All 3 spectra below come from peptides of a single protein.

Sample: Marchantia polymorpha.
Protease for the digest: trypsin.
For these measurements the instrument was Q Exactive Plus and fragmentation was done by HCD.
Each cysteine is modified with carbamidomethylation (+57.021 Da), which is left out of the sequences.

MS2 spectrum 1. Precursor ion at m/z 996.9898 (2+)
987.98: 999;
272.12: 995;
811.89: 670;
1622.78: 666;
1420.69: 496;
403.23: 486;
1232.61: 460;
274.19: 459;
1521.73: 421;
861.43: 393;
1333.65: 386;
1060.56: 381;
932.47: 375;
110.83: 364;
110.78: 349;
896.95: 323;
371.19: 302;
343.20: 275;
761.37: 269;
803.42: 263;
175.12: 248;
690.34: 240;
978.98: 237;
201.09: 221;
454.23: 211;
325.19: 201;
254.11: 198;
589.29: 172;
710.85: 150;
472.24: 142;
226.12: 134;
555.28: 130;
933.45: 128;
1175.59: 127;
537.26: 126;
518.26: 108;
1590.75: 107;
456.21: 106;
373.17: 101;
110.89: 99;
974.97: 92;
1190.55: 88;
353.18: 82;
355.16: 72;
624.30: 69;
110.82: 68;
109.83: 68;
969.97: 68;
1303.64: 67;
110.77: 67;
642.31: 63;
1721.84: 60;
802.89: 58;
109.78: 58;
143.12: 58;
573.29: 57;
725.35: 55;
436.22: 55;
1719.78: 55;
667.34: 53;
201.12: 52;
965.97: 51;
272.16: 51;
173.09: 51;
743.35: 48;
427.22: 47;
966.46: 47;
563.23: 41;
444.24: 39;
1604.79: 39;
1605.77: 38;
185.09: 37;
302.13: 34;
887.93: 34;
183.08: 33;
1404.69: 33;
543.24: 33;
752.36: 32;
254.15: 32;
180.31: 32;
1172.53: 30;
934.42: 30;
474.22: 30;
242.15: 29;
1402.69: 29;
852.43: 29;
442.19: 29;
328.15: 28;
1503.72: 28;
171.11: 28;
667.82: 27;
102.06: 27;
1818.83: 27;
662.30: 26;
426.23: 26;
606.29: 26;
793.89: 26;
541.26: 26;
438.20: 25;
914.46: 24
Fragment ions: 987.98 is p-H2O 2+, 272.12 is b3, 811.89 is y15 2+, 1622.78 is y15, 1420.69 is y13, 403.23 is y3, 1232.61 is y11, 274.19 is y2, 1521.73 is y14, 861.43 is y16 2+, 1333.65 is y12, 1060.56 is y9, 932.47 is y8, 896.95 is y17 2+, 371.19 is b4, 343.20 is a4, 761.37 is b8, 803.42 is y7, 175.12 is y1, 690.34 is y6, 201.09 is b2, 454.23 is b5-H2O, 254.11 is b3-H2O, 589.29 is y5, 710.85 is y13 2+, 472.24 is b5, 555.28 is b6-H2O, 1175.59 is y10, 518.26 is y4, 1590.75 is b16, 373.17 is internal-DKE, 1190.55 is b12, 353.18 is b4-H2O, 355.16 is internal-DKE-H2O, 1303.64 is b13, 642.31 is b7-H2O, 1721.84 is y16, 802.89 is y15-H2O 2+, 143.12 is internal-AV-CO, 573.29 is b6, 1719.78 is b17, 667.34 is y12 2+, 201.12 is internal-VT, 173.09 is a2, 743.35 is b8-H2O, 183.08 is b2-H2O, 1404.69 is b14, 752.36 is y14-H2O 2+, 1172.53 is b12-H2O, 242.15 is internal-AAV, 852.43 is y16-H2O 2+, 1503.72 is y14-H2O, 171.11 is internal-AV, 102.06 is a1, 914.46 is y8-H2O
Match: EAAVTTSTGDKELTADEVR
Assignment confidence: 99%

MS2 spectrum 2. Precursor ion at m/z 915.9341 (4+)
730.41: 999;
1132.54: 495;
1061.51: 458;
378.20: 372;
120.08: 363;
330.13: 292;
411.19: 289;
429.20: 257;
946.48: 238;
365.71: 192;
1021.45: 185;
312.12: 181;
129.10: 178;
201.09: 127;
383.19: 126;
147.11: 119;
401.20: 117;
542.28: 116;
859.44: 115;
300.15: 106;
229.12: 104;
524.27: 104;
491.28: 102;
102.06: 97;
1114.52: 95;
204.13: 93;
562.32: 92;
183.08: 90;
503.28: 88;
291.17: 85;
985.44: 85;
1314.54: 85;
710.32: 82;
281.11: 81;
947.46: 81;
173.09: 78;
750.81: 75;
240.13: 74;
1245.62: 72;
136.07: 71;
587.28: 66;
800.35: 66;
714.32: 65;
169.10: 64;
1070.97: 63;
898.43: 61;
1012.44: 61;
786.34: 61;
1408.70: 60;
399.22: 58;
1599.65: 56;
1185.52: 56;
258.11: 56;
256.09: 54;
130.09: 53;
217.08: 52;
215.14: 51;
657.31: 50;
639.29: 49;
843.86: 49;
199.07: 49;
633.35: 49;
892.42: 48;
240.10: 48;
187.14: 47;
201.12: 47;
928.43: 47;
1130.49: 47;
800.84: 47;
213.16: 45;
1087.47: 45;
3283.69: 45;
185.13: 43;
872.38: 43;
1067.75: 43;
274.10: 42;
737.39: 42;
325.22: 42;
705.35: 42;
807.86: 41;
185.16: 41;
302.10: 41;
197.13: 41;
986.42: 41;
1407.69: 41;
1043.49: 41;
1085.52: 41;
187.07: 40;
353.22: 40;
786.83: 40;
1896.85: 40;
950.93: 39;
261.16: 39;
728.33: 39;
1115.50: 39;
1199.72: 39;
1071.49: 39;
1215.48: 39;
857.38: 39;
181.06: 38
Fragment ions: 730.41 is y8, 1132.54 is y12, 1061.51 is y11, 378.20 is y4, 120.08 is imm F, 330.13 is b3, 411.19 is b4-H2O, 429.20 is b4, 946.48 is y10, 365.71 is y8 2+, 1021.45 is b19 2+, 312.12 is b3-H2O, 129.10 is y1-H2O, 201.09 is b2, 147.11 is y1, 401.20 is a4, 542.28 is b5, 859.44 is y9, 300.15 is internal-AEV, 229.12 is internal-EV, 524.27 is b5-H2O, 491.28 is y5, 102.06 is a1, 204.13 is y2, 562.32 is y6, 183.08 is b2-H2O, 291.17 is y3, 173.09 is a2, 240.13 is internal-PAA, 1245.62 is y13, 169.10 is internal-PA, 1012.44 is b19-H2O 2+, 399.22 is internal-VIDA, 1185.52 is b11, 256.09 is internal-ADS-H2O, 130.09 is y1-NH3, 217.08 is internal-SE, 215.14 is internal-TL, 657.31 is b6, 639.29 is b6-H2O, 199.07 is internal-SE-H2O, 633.35 is y7, 187.14 is internal-TL-CO, 201.12 is internal-VT, 213.16 is internal-VI, 185.13 is internal-LA, 274.10 is internal-ADS, 185.16 is internal-VI-CO, 302.10 is internal-DEG, 197.13 is internal-TL-H2O, 1043.49 is y11-H2O, 187.07 is internal-DA, 353.22 is internal-PAAI, 728.33 is b7, 1115.50 is y12-NH3, 1071.49 is b10
Match: EAEVIDAVEDNFVTHADEGVSSTLADSEPAAISSGK
Assignment confidence: 99%

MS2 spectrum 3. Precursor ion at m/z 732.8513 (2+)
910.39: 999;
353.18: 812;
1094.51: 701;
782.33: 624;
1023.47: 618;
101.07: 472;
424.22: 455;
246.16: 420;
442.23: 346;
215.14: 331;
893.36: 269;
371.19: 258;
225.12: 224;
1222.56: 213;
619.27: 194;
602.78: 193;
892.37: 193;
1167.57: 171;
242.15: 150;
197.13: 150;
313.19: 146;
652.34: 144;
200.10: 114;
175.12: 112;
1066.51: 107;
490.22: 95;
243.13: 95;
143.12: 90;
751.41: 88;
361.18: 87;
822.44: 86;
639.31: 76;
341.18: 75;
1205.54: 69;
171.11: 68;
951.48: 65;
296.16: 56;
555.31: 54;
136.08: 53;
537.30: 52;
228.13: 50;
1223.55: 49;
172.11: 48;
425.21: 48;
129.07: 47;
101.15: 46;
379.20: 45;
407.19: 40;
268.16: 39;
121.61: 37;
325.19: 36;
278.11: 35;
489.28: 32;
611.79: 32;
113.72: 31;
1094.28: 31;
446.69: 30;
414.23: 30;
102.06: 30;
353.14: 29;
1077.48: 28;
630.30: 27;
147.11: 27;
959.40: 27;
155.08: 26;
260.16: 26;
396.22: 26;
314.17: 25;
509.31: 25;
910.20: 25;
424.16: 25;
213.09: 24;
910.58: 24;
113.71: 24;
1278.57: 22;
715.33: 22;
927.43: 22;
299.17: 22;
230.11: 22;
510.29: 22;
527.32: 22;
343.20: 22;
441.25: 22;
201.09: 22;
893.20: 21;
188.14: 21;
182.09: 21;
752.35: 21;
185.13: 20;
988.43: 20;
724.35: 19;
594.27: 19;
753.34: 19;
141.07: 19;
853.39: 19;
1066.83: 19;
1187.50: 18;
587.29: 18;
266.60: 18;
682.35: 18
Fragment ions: 910.39 is y7, 353.18 is b3-H2O, 1094.51 is y9, 782.33 is y6, 1023.47 is y8, 101.07 is imm Q, 424.22 is b4-H2O, 246.16 is y2, 442.23 is b4, 215.14 is a2, 893.36 is y7-NH3, 371.19 is b3, 225.12 is b2-H2O, 1222.56 is y10, 619.27 is y5, 602.78 is y10-H2O 2+, 892.37 is y7-H2O, 242.15 is internal-LQ, 313.19 is internal-LQA, 200.10 is internal-QA, 175.12 is y1, 490.22 is y4, 243.13 is b2, 361.18 is y3, 1205.54 is y10-NH3, 555.31 is b5, 136.08 is imm Y, 537.30 is b5-H2O, 172.11 is internal-QA-CO, 611.79 is y10 2+, 446.69 is y7-H2O 2+, 414.23 is a4, 102.06 is a1, 1077.48 is y9-NH3, 343.20 is a3, 441.25 is internal-QAIQ, 185.13 is internal-AI
Match: ELQAIQYEEDAR
Assignment confidence: 99%
Looks chimeric with: GLQTDEAVYNTVR, 2+, precursor 733.37. Ions: 171.11 is b2, 299.17 is b3, 489.28 is y4, 652.34 is y5, 715.33 is b7, 751.41 is y6, 822.44 is y7, 951.48 is y8, 1066.51 is y9, 1167.57 is y10

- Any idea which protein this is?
  Uncharacterized protein (AXG93_2381s1380, A0A176VQ56).